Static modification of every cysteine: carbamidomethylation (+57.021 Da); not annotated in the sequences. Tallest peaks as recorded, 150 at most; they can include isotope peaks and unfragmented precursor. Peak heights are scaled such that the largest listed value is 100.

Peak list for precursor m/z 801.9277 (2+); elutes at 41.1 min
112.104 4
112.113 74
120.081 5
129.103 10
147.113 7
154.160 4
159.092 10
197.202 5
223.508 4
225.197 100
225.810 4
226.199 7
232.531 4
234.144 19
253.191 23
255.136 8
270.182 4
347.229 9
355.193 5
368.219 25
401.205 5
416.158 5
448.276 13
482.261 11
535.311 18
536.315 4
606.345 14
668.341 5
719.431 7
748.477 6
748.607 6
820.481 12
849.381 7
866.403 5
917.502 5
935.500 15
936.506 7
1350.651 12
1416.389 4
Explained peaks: 147.113 is y1 | 234.144 is y2 | 347.229 is y3 | 448.276 is y4 | 535.311 is y5 | 606.345 is y6 | 719.431 is y7 | 820.481 is y8 | 935.500 is y9 | 1350.651 is y12 | 253.191 is b2 | 368.219 is b3 | 482.261 is b4 | 668.341 is b5 | 129.103 is y1-H2O | 917.502 is y9-H2O | 866.403 is b7-H2O | 112.113 is a1 | 225.197 is a2 | 401.205 is int. DTLA | 416.158 is int. DNW | 159.092 is imm W | 226.199 is a2 isotope | 536.315 is y5 isotope | 936.506 is y9 isotope
Best hit: (+26.02)-LLDNWDTLASTLSK, fairly high
Calculated mass: 1601.8301 Da | Precursor error: +6.7 ppm | Share of listed intensity explained: 85% | Cleavages seen: 12 of 13 | Protein match: Apolipoprotein A-I (APOA1, P15497) | Position in protein: 69-82 | Organism: Bos taurus | Precursor neutral mass: 1601.841 Da | Residues whose order the peaks leave open: L1-L2

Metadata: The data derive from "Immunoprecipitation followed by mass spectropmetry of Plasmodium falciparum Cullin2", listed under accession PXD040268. The sample is from Plasmodium falciparum 3D7. Conditions of this sample: material: asexual blood-stage parasites (saponin-isolated); genotype: PfCullin-2-cDDHA knock-in (HA-tagged); treatment: bait PfCullin-2-HA; extract: anti-HA immunoprecipitate. The digesting enzyme was trypsin. The peptide ions were fragmented by HCD; the mass spectrometer was Q Exactive HF.